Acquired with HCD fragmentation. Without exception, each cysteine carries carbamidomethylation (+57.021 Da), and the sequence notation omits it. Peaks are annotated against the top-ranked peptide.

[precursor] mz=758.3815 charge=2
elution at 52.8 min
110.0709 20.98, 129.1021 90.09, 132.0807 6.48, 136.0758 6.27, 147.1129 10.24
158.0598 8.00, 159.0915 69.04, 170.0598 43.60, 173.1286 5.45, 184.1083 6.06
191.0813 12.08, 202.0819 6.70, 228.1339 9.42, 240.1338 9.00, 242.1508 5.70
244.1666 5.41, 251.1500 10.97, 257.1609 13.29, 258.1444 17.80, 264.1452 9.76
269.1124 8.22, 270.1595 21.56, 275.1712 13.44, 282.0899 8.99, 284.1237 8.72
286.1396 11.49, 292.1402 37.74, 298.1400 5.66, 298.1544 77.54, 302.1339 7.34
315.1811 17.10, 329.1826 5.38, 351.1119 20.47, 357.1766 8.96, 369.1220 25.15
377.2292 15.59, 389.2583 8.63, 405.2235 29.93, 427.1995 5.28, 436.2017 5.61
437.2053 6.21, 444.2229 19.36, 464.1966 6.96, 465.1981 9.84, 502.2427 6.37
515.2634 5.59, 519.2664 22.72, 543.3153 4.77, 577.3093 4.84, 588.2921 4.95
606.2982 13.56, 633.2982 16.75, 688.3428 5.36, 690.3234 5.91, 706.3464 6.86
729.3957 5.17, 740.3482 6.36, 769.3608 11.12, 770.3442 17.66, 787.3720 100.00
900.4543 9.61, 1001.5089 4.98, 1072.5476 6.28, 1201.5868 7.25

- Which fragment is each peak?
  269.1124 (y2 +SY) | 633.2982 (y5 +HLN) | 690.3234 (y6 +G) | 787.3720 (y7 +P) | 900.4543 (y8 +I) | 1001.5089 (y9 +T) | 1072.5476 (y10 +A) | 1201.5868 (y11 +E) | 315.1811 (b2 +WK) | 444.2229 (b3 +E) | 515.2634 (b4 +A) | 729.3957 (b6 +TI) | 769.3608 (y7-H2O) | 770.3442 (y7-NH3) | 298.1544 (b2-NH3) | 427.1995 (b3-NH3) | 202.0819 (internal-NS) | 228.1339 (internal-LN) | 240.1338 (internal-KE-H2O) | 251.1500 (internal-HL) | 258.1444 (internal-KE) | 284.1237 (internal-EAT-H2O) | 292.1402 (internal-PGH) | 302.1339 (internal-EAT) | 329.1826 (internal-KEA) | 405.2235 (internal-IPGH) | 519.2664 (internal-PGHLN) | 606.2982 (internal-PGHLNS) | 110.0709 (immonium H) | 136.0758 (immonium Y) | 159.0915 (immonium W)

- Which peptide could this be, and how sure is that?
  WKEATIPGHLNSY - confident, 99%